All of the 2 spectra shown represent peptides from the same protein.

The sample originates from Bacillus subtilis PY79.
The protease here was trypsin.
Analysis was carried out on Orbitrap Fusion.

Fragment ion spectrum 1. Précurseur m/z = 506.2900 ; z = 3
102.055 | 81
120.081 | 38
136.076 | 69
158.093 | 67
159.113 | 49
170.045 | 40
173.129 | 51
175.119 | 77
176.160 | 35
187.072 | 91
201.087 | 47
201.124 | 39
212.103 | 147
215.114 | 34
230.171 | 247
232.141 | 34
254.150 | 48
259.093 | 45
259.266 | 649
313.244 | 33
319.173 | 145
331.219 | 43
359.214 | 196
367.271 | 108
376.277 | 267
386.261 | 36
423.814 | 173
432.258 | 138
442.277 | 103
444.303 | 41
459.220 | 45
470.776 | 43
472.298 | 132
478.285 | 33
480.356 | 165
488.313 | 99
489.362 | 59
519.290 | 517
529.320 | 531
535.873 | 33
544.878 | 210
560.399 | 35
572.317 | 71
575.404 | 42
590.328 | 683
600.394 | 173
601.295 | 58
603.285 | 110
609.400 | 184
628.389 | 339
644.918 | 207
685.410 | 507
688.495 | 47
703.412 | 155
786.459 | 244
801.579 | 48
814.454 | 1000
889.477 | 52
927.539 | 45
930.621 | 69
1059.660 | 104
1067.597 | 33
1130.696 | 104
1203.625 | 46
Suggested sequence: [TMT6plex]-EIGVGEIASISGR
ID confidence: secure
Ions assigned:
102.055 | 81 <immonium E>
120.081 | 38 <unassigned>
136.076 | 69 <unassigned>
158.093 | 67 <y(1)-NH3>
159.113 | 49 <unassigned>
170.045 | 40 <unassigned>
173.129 | 51 <internal SI-CO>
175.119 | 77 <y(1)>
176.160 | 35 <unassigned>
187.072 | 91 <internal GE>
201.087 | 47 <unassigned>
201.124 | 39 <internal SI>
212.103 | 147 <unassigned>
215.114 | 34 <y(2)-NH3>
230.171 | 247 <tag ion>
232.141 | 34 <y(2)>
254.150 | 48 <unassigned>
259.093 | 45 <unassigned>
259.266 | 649 <unassigned>
313.244 | 33 <unassigned>
319.173 | 145 <y(3)>
331.219 | 43 <a(1)>
359.214 | 196 <b(1)>
367.271 | 108 <unassigned>
376.277 | 267 <unassigned>
386.261 | 36 <unassigned>
423.814 | 173 <unassigned>
432.258 | 138 <y(4)>
442.277 | 103 <unassigned>
444.303 | 41 <a(2)>
459.220 | 45 <unassigned>
470.776 | 43 <unassigned>
472.298 | 132 <b(2)>
478.285 | 33 <unassigned>
480.356 | 165 <unassigned>
488.313 | 99 <unassigned>
489.362 | 59 <unassigned>
519.290 | 517 <y(5)>
529.320 | 531 <b(3)>
535.873 | 33 <unassigned>
544.878 | 210 <unassigned>
560.399 | 35 <unassigned>
572.317 | 71 <y(6)-H2O>
575.404 | 42 <unassigned>
590.328 | 683 <y(6)>
600.394 | 173 <a(4)>
601.295 | 58 <unassigned>
603.285 | 110 <unassigned>
609.400 | 184 <unassigned>
628.389 | 339 <b(4)>
644.918 | 207 <unassigned>
685.410 | 507 <b(5)>
688.495 | 47 <unassigned>
703.412 | 155 <y(7)>
786.459 | 244 <a(6)>
801.579 | 48 <unassigned>
814.454 | 1000 <b(6)>
889.477 | 52 <y(9)>
927.539 | 45 <b(7)>
930.621 | 69 <unassigned>
1059.660 | 104 <unassigned>
1067.597 | 33 <b(9)-H2O>
1130.696 | 104 <unassigned>
1203.625 | 46 <unassigned>

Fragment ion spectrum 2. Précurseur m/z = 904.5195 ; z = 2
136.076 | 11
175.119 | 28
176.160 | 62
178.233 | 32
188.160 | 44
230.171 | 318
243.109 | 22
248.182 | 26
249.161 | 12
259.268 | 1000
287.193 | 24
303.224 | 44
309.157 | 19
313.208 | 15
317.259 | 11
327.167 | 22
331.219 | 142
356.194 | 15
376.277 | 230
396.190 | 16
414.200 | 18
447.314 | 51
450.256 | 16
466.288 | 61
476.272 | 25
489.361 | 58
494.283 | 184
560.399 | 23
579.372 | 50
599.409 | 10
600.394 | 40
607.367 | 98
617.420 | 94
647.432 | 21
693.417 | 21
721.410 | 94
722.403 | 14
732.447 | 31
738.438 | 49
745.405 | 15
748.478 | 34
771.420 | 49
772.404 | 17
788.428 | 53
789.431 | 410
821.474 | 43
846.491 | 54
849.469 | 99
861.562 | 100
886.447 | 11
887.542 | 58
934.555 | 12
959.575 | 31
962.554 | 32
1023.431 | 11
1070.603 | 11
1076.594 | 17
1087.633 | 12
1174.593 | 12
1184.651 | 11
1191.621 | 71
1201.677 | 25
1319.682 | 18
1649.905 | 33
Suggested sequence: [TMT6plex]-TYINQLNDQIK[TMT6plex]
ID confidence: secure
Ions assigned:
136.076 | 11 <immonium Y>
175.119 | 28 <unassigned>
176.160 | 62 <unassigned>
178.233 | 32 <unassigned>
188.160 | 44 <unassigned>
230.171 | 318 <tag ion>
243.109 | 22 <unassigned>
248.182 | 26 <unassigned>
249.161 | 12 <unassigned>
259.268 | 1000 <unassigned>
287.193 | 24 <unassigned>
303.224 | 44 <a(1)>
309.157 | 19 <unassigned>
313.208 | 15 <unassigned>
317.259 | 11 <unassigned>
327.167 | 22 <unassigned>
331.219 | 142 <b(1)>
356.194 | 15 <internal INQ>
376.277 | 230 <y(1)>
396.190 | 16 <unassigned>
414.200 | 18 <unassigned>
447.314 | 51 <unassigned>
450.256 | 16 <unassigned>
466.288 | 61 <a(2)>
476.272 | 25 <b(2)-H2O>
489.361 | 58 <y(2)>
494.283 | 184 <b(2)>
560.399 | 23 <unassigned>
579.372 | 50 <a(3)>
599.409 | 10 <y(3)-H2O>
600.394 | 40 <y(3)-NH3>
607.367 | 98 <b(3)>
617.420 | 94 <y(3)>
647.432 | 21 <unassigned>
693.417 | 21 <a(4)>
721.410 | 94 <b(4)>
722.403 | 14 <unassigned>
732.447 | 31 <y(4)>
738.438 | 49 <unassigned>
745.405 | 15 <unassigned>
748.478 | 34 <unassigned>
771.420 | 49 <unassigned>
772.404 | 17 <unassigned>
788.428 | 53 <unassigned>
789.431 | 410 <unassigned>
821.474 | 43 <a(5)>
846.491 | 54 <y(5)>
849.469 | 99 <b(5)>
861.562 | 100 <unassigned>
886.447 | 11 <unassigned>
887.542 | 58 <unassigned>
934.555 | 12 <a(6)>
959.575 | 31 <y(6)>
962.554 | 32 <b(6)>
1023.431 | 11 <unassigned>
1070.603 | 11 <y(7)-NH3>
1076.594 | 17 <b(7)>
1087.633 | 12 <y(7)>
1174.593 | 12 <b(8)-NH3>
1184.651 | 11 <y(8)-NH3>
1191.621 | 71 <b(8)>
1201.677 | 25 <y(8)>
1319.682 | 18 <b(9)>
1649.905 | 33 <unassigned>

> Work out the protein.
2,3-bisphosphoglycerate-independent phosphoglycerate mutase (gpmI, P39773).

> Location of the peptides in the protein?
TYINQLNDQIK (162-172), EIGVGEIASISGR (173-185).

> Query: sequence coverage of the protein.
Of 511 residues, they cover 24 (5%).